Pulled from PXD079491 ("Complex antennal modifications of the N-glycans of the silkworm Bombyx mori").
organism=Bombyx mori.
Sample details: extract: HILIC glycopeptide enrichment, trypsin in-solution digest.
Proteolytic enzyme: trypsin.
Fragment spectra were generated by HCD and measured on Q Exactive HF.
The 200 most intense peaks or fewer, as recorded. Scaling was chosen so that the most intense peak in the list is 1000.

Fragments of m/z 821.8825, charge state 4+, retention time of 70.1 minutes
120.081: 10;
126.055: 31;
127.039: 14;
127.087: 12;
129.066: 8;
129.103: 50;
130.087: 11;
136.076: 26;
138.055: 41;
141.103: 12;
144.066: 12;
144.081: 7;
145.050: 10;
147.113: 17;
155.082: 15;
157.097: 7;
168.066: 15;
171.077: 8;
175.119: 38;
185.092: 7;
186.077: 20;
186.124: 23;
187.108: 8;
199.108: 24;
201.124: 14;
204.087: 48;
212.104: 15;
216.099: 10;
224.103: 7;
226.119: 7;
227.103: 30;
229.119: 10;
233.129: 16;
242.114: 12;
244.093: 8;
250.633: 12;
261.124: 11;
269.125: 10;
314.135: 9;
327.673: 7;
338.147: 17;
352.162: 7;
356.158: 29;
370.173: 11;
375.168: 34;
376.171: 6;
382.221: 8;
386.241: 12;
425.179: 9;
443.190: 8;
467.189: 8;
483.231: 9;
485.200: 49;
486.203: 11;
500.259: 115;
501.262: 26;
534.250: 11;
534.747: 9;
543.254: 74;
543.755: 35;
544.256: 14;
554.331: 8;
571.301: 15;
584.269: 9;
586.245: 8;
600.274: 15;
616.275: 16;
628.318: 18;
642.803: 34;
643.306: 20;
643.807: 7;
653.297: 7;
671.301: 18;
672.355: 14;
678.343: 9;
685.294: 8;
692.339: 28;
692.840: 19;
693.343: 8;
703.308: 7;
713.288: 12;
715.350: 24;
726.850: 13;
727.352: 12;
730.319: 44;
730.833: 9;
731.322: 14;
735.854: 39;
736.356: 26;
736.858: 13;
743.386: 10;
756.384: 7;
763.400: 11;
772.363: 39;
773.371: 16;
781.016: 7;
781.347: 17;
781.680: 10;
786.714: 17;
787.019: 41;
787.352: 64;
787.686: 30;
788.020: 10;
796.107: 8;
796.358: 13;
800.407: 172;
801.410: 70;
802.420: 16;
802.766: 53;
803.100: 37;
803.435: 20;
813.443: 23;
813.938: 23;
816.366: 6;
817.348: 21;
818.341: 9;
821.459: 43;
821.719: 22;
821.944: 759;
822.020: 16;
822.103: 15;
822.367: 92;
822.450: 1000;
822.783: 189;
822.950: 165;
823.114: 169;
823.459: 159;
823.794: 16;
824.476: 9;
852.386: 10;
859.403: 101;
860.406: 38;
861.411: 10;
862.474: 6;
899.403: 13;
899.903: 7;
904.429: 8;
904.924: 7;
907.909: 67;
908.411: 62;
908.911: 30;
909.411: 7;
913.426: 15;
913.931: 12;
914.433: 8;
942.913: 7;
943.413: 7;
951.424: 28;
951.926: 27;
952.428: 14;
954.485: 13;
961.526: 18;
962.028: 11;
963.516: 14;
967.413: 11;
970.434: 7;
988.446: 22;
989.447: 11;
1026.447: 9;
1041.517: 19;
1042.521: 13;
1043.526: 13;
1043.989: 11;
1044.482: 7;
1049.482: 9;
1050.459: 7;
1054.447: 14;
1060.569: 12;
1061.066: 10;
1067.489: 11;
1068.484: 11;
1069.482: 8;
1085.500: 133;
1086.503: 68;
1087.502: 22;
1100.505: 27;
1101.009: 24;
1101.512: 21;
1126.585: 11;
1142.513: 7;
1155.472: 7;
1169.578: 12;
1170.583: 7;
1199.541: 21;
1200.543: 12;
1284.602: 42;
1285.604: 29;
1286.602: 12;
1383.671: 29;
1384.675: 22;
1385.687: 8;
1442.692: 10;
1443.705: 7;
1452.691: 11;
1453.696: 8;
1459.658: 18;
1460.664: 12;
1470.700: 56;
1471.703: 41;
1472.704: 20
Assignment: [Carbamidomethyl]-RPPYTQPGSQDVSPGGGSPYNPESGSQPNNR (doubtful)
Ion assignments: 127.087 [int(PG-CO)]; 136.076 [Y immonium]; 155.082 [int(PG)]; 157.097 [int(SP-CO)]; 175.119 [y1]; 185.092 [int(SP)]; 187.108 [int(VS)]; 199.108 [int(PE-CO)]; 212.104 [int(NP)]; 216.099 [int(SQ)]; 224.103 [int(PGS-H2O)]; 226.119 [int(QP)]; 227.103 [int(PE)]; 233.129 [int(PY-CO)]; 242.114 [int(PGS)]; 244.093 [int(QD)]; 250.633 [y4++]; 261.124 [int(PY)]; 269.125 [int(PGGG)]; 314.135 [int(PES)]; 327.673 [b5-H2O++]; 356.158 [int(PGGGS)]; 370.173 [int(QPGS)]; 375.168 [int(PYN)]; 376.171 [int(PYN) 13C]; 483.231 [y4-NH3]; 485.200 [int(PGSQD)]; 486.203 [int(PGSQD) 13C]; 500.259 [y4]; 501.262 [y4 13C]; 534.250 [y10-H2O++]; 534.747 [y10-H2O++ 13C]; 543.254 [y10++]; 543.755 [y10++ 13C]; 544.256 [y10++ 13C2]; 571.301 [b4]; 584.269 [int(PGSQDV)]; 586.245 [int(PESGSQ)]; 600.274 [y11++]; 628.318 [y5]; 642.803 [b11++]; 643.306 [b11++ 13C]; 643.807 [b11++ 13C2]; 692.339 [b12++]; 692.840 [b12++ 13C]; 693.343 [b12++ 13C2]; 715.350 [y6]; 726.850 [b13-H2O++]; 727.352 [b13-H2O++ 13C]; 735.854 [b13++]; 736.356 [b13++ 13C]; 736.858 [b13++ 13C2]; 800.407 [b6]; 801.410 [b6 13C]; 802.420 [b6 13C2]; 859.403 [y8]; 860.406 [y8 13C]; 861.411 [y8 13C2]; 899.403 [y18-NH3++]; 899.903 [y18-NH3++ 13C]; 904.429 [b18-H2O++]; 904.924 [b18-H2O++ 13C]; 907.909 [y18++]; 908.411 [y18++ 13C]; 908.911 [y18++ 13C2]; 909.411 [y18++ 13C3]; 913.426 [b18++]; 913.931 [b18++ 13C]; 914.433 [b18++ 13C2]; 942.913 [y19-NH3++]; 943.413 [y19-NH3++ 13C]; 951.424 [y19++]; 951.926 [y19++ 13C]; 952.428 [y19++ 13C2]; 954.485 [b8]; 970.434 [y9-H2O]; 988.446 [y9]; 989.447 [y9 13C]; 1041.517 [b9]; 1042.521 [b9 13C]; 1043.526 [b9 13C2]; 1067.489 [y10-H2O]; 1068.484 [y10-H2O 13C]; 1069.482 [y10-H2O 13C2]; 1085.500 [y10]; 1086.503 [y10 13C]; 1087.502 [y10 13C2]; 1100.505 [b21++]; 1101.009 [b21++ 13C]; 1101.512 [b21++ 13C2]; 1169.578 [b10]; 1170.583 [b10 13C]; 1199.541 [y11]; 1200.543 [y11 13C]; 1284.602 [b11]; 1285.604 [b11 13C]; 1286.602 [b11 13C2]; 1383.671 [b12]; 1384.675 [b12 13C]; 1385.687 [b12 13C2]; 1452.691 [b13-H2O]; 1453.696 [b13-H2O 13C]; 1459.658 [y13]; 1460.664 [y13 13C]; 1470.700 [b13]; 1471.703 [b13 13C]; 1472.704 [b13 13C2]